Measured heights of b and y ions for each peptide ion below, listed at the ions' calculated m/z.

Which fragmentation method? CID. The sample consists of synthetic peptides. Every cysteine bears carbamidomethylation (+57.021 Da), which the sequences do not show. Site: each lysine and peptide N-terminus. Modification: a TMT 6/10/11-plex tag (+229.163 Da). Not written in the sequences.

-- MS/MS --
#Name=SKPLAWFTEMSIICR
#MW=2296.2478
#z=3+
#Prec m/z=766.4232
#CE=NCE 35
Peak m/z;I(rel) (%);label
317.202;4.9;b(1)
335.150;4.9;y(2)
337.734;12.2;b(2)(2+)
386.260;3.7;b(3)(2+)
442.802;47.6;b(4)(2+)
448.234;12.2;y(3)
478.321;75.6;b(5)(2+)
505.244;1.2;y(8)(2+)
561.318;17.1;y(4)
571.360;78.0;b(6)(2+)
578.778;1.2;y(9)(2+)
644.895;100.0;b(7)(2+)
648.350;41.5;y(5)
671.818;2.4;y(10)(2+)
674.460;19.5;b(2)
695.418;36.6;b(8)(2+)
707.336;1.2;y(11)(2+)
771.513;2.4;b(3)
779.390;43.9;y(6)
812.405;3.7;y(13)(2+)
825.460;37.8;b(10)(2+)
868.976;50.0;b(11)(2+)
884.597;9.8;b(4)
908.433;37.8;y(7)
925.518;8.5;b(12)(2+)
955.634;26.8;b(5)
982.060;8.5;b(13)(2+)
991.034;7.3;y(14)(2+)
1009.481;81.7;y(8)
1062.075;13.4;b(14)(2+)
1141.713;9.8;b(6)
1156.549;50.0;y(9)
1288.782;3.7;b(7)
1342.628;21.9;y(10)
1413.665;9.8;y(11)
1623.802;9.8;y(13)

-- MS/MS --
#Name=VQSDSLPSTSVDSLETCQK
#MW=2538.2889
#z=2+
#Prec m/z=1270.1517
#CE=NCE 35
Peak m/z;I(rel) (%);label
376.276;3.0;y(1)
457.297;5.0;b(2)
504.334;4.0;y(2)
544.329;3.0;b(3)
659.356;57.0;b(4)
664.365;8.0;y(3)
746.388;35.0;b(5)
765.413;18.0;y(4)
840.919;14.0;y(13)(2+)
859.472;50.0;b(6)
894.455;13.0;y(5)
956.525;3.0;b(7)
1007.539;6.0;y(6)
1043.557;8.0;b(8)
1094.571;63.0;y(7)
1106.036;3.0;y(18)(2+)
1144.605;7.0;b(9)
1209.598;22.0;y(8)
1231.637;6.0;b(10)
1308.667;6.0;y(9)
1330.705;4.0;b(11)
1395.699;15.0;y(10)
1445.732;39.0;b(12)
1496.746;8.0;y(11)
1532.764;3.0;b(13)
1583.778;5.0;y(12)
1645.848;6.0;b(14)
1680.831;100.0;y(13)
1774.891;9.0;b(15)
1793.915;7.0;y(14)
1875.938;3.0;b(16)
1880.947;34.0;y(15)
1995.974;3.0;y(16)

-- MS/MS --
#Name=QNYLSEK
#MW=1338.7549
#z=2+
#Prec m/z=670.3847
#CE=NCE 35
Peak m/z;I(rel) (%);label
353.221;1.0;y(4)(2+)
358.229;52.0;b(1)
376.276;63.0;y(1)
472.272;31.0;b(2)
491.774;2.0;y(6)(2+)
505.318;21.0;y(2)
592.350;100.0;y(3)
635.335;54.0;b(3)
705.434;50.0;y(4)
748.419;48.0;b(4)
835.451;15.0;b(5)
868.498;41.0;y(5)
964.494;49.0;b(6)
982.541;87.0;y(6)

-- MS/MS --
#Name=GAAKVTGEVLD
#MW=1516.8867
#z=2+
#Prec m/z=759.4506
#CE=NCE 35
Peak m/z;I(rel) (%);label
247.129;1.0;y(2)
287.192;2.0;b(1)
358.229;3.0;b(2)
429.266;3.0;b(3)
443.300;8.0;b(5)(2+)
493.824;7.0;b(6)(2+)
522.334;5.0;b(7)(2+)
586.856;83.0;b(8)(2+)
633.309;1.0;y(6)
636.390;100.0;b(9)(2+)
692.932;80.0;b(10)(2+)
732.377;2.0;y(7)
786.524;4.0;b(4)
885.592;3.0;b(5)
986.640;2.0;b(6)
1160.672;2.0;y(9)
1172.704;2.0;b(8)
1231.710;1.0;y(10)
1271.772;1.0;b(9)

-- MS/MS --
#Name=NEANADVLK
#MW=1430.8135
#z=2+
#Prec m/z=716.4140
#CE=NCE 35
Peak m/z;I(rel) (%);label
344.213;13.0;b(1)
376.276;37.0;y(1)
473.256;35.0;b(2)
489.360;24.0;y(2)
544.293;17.0;b(3)
588.428;100.0;y(3)
658.336;18.0;b(4)
703.455;15.0;y(4)
729.373;11.0;b(5)
774.492;12.0;y(5)
844.400;99.0;b(6)
888.535;18.0;y(6)
943.468;23.0;b(7)
959.572;32.0;y(7)
1056.552;23.0;b(8)
1088.615;11.0;y(8)

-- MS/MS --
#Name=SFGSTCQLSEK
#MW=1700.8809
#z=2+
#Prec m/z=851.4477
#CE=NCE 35
Peak m/z;I(rel) (%);label
317.202;23.0;b(1)
376.276;76.0;y(1)
464.271;25.0;b(2)
505.318;34.0;y(2)
521.292;25.0;b(3)
591.305;4.0;y(8)(2+)
592.350;100.0;y(3)
608.324;31.0;b(4)
693.350;10.0;y(10)(2+)
705.434;49.0;y(4)
709.372;31.0;b(5)
833.493;87.0;y(5)
869.402;17.0;b(6)
993.524;41.0;y(6)
997.461;54.0;b(7)
1094.571;25.0;y(7)
1110.545;55.0;b(8)
1181.603;29.0;y(8)
1197.577;38.0;b(9)
1238.625;64.0;y(9)
1326.620;77.0;b(10)
1385.693;59.0;y(10)

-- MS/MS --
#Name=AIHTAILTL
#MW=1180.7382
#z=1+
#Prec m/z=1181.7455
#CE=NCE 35
Peak m/z;I(rel) (%);label
414.291;6.0;b(2)
551.350;12.0;b(3)
652.398;15.0;b(4)
723.435;43.0;b(5)
768.461;7.0;y(7)
836.519;87.0;b(6)
881.545;3.0;y(8)
949.603;100.0;b(7)
1050.651;35.0;b(8)